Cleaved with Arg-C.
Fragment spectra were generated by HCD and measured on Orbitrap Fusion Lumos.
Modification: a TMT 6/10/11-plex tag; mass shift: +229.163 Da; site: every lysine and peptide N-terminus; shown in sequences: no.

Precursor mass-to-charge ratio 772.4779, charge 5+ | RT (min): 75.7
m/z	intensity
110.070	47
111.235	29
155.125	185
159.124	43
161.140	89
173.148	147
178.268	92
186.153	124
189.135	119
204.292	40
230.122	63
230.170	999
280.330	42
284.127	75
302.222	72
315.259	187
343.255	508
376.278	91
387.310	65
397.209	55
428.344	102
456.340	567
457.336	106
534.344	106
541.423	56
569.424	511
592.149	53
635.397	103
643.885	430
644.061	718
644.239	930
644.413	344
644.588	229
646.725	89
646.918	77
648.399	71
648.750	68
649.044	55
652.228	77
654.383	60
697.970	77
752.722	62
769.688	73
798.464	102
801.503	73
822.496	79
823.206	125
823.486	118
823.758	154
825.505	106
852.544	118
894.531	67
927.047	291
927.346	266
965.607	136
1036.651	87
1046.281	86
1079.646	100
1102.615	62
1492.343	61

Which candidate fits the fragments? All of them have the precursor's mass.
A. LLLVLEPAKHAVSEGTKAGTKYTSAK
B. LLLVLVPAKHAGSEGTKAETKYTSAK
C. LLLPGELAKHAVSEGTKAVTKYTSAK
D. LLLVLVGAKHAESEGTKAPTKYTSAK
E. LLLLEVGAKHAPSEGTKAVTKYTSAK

LLLPGELAKHAVSEGTKAVTKYTSAK, candidate C. The b and y ion matches total 8 for A, 9 for B, 13 for C, 7 for D and 8 for E.

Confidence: 99%
Fragment ions: 110.07 immonium H, 230.17 tag ion, 284.13 int PGE, 315.26 a1, 343.26 b1, 376.28 y1, 397.21 int LPGE, 428.34 a2, 456.34 b2, 534.34 y3, 541.42 a3, 569.42 b3, 635.40 y4, 798.46 y5, 801.50 b11++, 822.50 y17+++, 825.51 int PGELAK, 852.54 b6, 965.61 b7, 1036.65 b8, 1079.65 y14++